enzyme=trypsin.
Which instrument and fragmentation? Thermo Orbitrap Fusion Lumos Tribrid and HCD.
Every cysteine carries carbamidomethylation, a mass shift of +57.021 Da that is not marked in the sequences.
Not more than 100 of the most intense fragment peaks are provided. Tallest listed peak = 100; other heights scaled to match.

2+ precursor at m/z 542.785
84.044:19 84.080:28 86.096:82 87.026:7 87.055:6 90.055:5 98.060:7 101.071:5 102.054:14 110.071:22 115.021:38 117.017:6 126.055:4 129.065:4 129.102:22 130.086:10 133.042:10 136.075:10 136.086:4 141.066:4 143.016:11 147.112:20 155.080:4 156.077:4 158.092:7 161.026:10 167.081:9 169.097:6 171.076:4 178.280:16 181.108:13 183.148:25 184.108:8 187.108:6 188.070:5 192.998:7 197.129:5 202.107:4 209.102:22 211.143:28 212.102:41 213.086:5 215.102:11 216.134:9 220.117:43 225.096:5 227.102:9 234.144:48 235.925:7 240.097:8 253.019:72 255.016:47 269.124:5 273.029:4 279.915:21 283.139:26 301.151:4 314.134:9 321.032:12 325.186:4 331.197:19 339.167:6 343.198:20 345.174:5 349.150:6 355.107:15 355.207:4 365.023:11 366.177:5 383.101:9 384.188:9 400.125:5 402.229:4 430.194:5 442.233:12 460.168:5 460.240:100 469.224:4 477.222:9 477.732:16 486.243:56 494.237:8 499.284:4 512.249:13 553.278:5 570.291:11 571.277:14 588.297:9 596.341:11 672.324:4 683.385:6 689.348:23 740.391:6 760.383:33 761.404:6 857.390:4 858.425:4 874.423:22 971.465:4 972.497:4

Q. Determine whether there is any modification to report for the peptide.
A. No, none.

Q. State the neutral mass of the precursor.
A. 1083.555 Da, calculated as (m/z − 1.00728) × 2.

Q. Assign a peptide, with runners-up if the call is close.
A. IPNATQPESK
Match confidence: 0.99

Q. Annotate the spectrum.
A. immonium E-H2O at 84.044; immonium K-NH3 at 84.080; immonium L/I at 86.096; immonium N at 87.055; immonium Q at 101.071; immonium E at 102.054; y1-H2O at 129.102; y1-NH3 at 130.086; y1 at 147.112; a2 at 183.148; b2 at 211.143; y2-H2O at 216.134; y2 at 234.144; internal-PNA at 283.139; internal-ATQ at 301.151; internal-PES at 314.134; b3 at 325.186; y6²⁺ at 345.174; internal-PNAT at 384.188; y4-H2O at 442.233; y4 at 460.240; y9-NH3²⁺ at 477.732; y9²⁺ at 486.243; y5-H2O at 570.291; y5-NH3 at 571.277; y5 at 588.297; y6-NH3 at 672.324; y6 at 689.348; y7 at 760.383; y8-NH3 at 857.390; y8 at 874.423; y9 at 971.465